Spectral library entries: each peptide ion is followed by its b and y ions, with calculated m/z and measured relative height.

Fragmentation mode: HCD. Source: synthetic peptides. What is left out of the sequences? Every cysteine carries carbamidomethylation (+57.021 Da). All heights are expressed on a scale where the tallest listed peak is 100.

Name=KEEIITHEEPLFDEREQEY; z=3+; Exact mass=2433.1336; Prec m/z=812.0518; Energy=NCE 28
peak_mz|rel. int.|Ion
182.081|21|y1
258.145|8|b2
311.124|2|y2
387.187|6|b3
426.235|24|b7++
490.756|49|b8++
500.271|9|b4
555.277|100|b9++
558.236|1|y8++
603.804|34|b10++
613.356|9|b5
660.346|21|b11++
663.304|36|y10++
714.403|12|b6
724.326|9|y5
733.880|6|b12++
791.393|8|b13++
851.462|10|b7
853.369|30|y6
860.876|10|y13++
911.400|9|y14++
933.965|2|b15++
967.942|5|y15++
968.396|25|y7
980.505|8|b8
998.487|5|b16++
1024.484|5|y16++
1062.516|6|b17++
1089.005|11|y17++
1109.547|20|b9
1115.464|32|y8
1127.037|8|b18++
1153.527|16|y18++
1228.548|8|y9
1325.601|20|y10

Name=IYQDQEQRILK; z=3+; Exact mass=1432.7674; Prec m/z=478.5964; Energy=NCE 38
peak_mz|rel. int.|Ion
147.113|100|y1
187.144|4|y3++
260.197|33|y2
277.155|11|b2
329.224|6|y5++
373.281|10|y3
393.745|4|y6++
457.775|7|y7++
515.288|13|y8++
529.382|22|y4
579.317|10|y9++
657.441|54|y5
660.849|10|y10++
786.483|55|y6
914.542|49|y7
1029.569|96|y8
1061.501|6|b8
1157.627|7|y9
1174.585|5|b9

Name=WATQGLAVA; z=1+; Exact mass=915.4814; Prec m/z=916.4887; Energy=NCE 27
peak_mz|rel. int.|Ion
258.124|23|b2
359.171|17|b3
487.230|22|b4
544.251|23|b5
558.325|17|y6
657.336|63|b6
659.372|13|y7
728.373|90|b7
827.441|100|b8

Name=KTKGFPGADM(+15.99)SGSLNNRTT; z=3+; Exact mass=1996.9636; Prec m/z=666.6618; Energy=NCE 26
peak_mz|rel. int.|Ion
120.066|9|y1
221.113|9|y2
230.150|12|b2
358.245|12|b3
358.708|3|b7++
359.696|9|y6++
377.214|12|y3
394.227|12|b8++
403.212|6|y7++
415.266|3|b4
431.723|6|y8++
451.740|45|b9++
475.239|6|y9++
491.257|27|y4
525.258|67|b10++
548.756|15|y10++
562.335|55|b5
568.774|36|b11++
597.285|33|b12++
605.300|100|y5
640.801|33|b13++
641.788|6|y12++
659.388|6|b6
697.343|24|b14++
716.409|9|b7
718.384|55|y6
718.825|82|y14++
754.364|15|b15++
787.446|27|b8
805.416|52|y7
862.438|82|y8
884.918|6|y17++
889.436|9|b17++
902.473|30|b9
935.442|15|y18++
949.470|73|y9
1049.508|3|b10
1096.505|9|y10

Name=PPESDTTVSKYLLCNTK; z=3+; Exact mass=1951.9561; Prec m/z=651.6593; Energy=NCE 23
peak_mz|rel. int.|Ion
147.113|12|y1
248.160|7|y2
362.203|4|y3
456.236|7|y7++
520.284|7|y8++
521.756|53|b10++
522.234|15|y4
526.214|6|b5
563.800|18|y9++
603.288|22|b11++
635.318|28|y5
659.830|16|b12++
714.382|9|y12++
716.372|4|b13++
728.310|10|b7
748.402|23|y6
815.411|8|y14++
827.378|17|b8
879.933|12|y15++
911.466|33|y7
914.410|21|b9
928.459|47|y16++
1042.505|100|b10
1126.593|6|y9

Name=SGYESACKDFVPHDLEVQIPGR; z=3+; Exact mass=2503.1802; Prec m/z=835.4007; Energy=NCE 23
peak_mz|rel. int.|Ion
175.119|8|y1
308.124|6|b3
329.193|21|y3
437.167|5|b4
442.277|5|y4
524.199|10|b5
570.336|7|y5
582.312|7|y10++
630.838|100|y11++
669.404|15|y6
680.373|4|y12++
739.822|8|b13++
753.907|11|y13++
811.420|7|y14++
853.878|12|b15++
875.468|3|y15++
883.361|5|b8
911.531|38|y8
918.399|14|b16++
955.483|11|y16++
967.933|7|b17++
991.002|6|y17++
998.388|13|b9
1026.558|22|y9
1031.962|5|b18++
1034.518|14|y18++
1088.504|9|b19++
1099.039|5|y19++
1145.457|9|b10
1163.617|8|y10
1244.525|37|b11
1260.670|17|y11

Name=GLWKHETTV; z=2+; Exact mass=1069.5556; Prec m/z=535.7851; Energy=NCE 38
peak_mz|rel. int.|Ion
110.071|61|immonium H
118.086|48|y1
171.113|63|b2
219.134|100|y2
357.192|14|b3
376.198|24|b6++
426.722|23|b7++
586.283|60|y5
622.346|18|b5
714.378|35|y6
751.389|43|b6
852.436|24|b7
900.457|14|y7

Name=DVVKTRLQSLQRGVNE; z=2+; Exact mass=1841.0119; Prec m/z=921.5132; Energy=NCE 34
peak_mz|rel. int.|Ion
148.060|11|y1
215.103|24|b2
262.103|11|y2
314.171|5|b3
442.266|2|b4
543.314|4|b5
574.294|5|y5
650.360|3|y11++
699.415|9|b6
700.884|4|y12++
702.353|2|y6
712.920|18|b12++
764.931|5|y13++
790.965|10|b14++
812.499|6|b7
814.466|4|y14++
815.437|4|y7
847.987|24|b15++
864.000|100|y15++
902.469|14|y8
940.557|7|b8
1027.589|3|b9
1030.528|10|y9
1140.674|3|b10
1143.612|14|y10
1268.732|5|b11

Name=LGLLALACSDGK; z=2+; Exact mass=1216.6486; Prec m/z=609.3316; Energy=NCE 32
peak_mz|rel. int.|Ion
147.113|2|y1
171.113|17|b2
204.134|11|y2
284.197|68|b3
319.161|7|y3
375.676|2|y7++
397.281|6|b4
406.193|14|y4
467.737|1|y9++
468.318|14|b5
566.224|28|y5
581.402|2|b6
637.261|57|y6
750.345|66|y7
821.382|100|y8
934.466|44|y9
1047.550|5|y10
1104.572|13|y11

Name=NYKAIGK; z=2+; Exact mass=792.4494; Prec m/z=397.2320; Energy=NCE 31
peak_mz|rel. int.|Ion
147.113|25|y1
204.134|65|y2
258.679|5|y5++
278.114|10|b2
317.218|32|y3
340.211|29|y6++
388.255|72|y4
406.208|4|b3
477.246|21|b4
516.350|100|y5
590.330|6|b5
647.351|3|b6
679.414|45|y6

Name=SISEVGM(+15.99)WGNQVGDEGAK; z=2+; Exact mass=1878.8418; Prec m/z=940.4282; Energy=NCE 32
peak_mz|rel. int.|Ion
147.113|18|y1
201.123|52|b2
218.150|8|y2
275.171|29|y3
288.155|23|b3
404.214|37|y4
417.198|27|b4
459.220|2|y9++
516.266|4|b5
519.241|16|y5
573.288|6|b6
576.262|100|y6
580.770|4|y11++
654.288|2|y12++
675.331|46|y7
682.799|4|y13++
720.323|5|b7
732.333|6|y14++
803.389|13|y8
906.403|3|b8
917.432|26|y9
974.454|93|y10
1160.533|65|y11
1205.526|3|b11
1307.568|11|y12
1364.590|51|y13
1463.658|12|y14
1679.733|5|y16

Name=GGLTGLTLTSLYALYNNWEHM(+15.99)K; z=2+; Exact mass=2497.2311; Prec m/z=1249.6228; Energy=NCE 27
peak_mz|rel. int.|Ion
294.148|30|y2
431.207|50|y3
499.287|30|b6
560.250|20|y4
600.335|30|b7
713.419|40|b8
746.329|30|y5
814.467|20|b9
860.372|20|y6
974.415|50|y7
1014.583|20|b11
1085.536|30|y18++
1136.059|20|y19++
1137.478|100|y8
1321.599|70|y10
1361.767|20|b14
1484.663|100|y11
1597.747|40|y12
1684.779|40|y13
1785.827|60|y14
1898.911|20|y15
1999.958|20|y16

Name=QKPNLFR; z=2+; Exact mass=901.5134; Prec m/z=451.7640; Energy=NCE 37
peak_mz|rel. int.|Ion
175.119|27|y1
322.187|7|y2
323.687|5|y5++
387.735|1|y6++
435.271|13|y3
549.314|15|y4
646.367|100|y5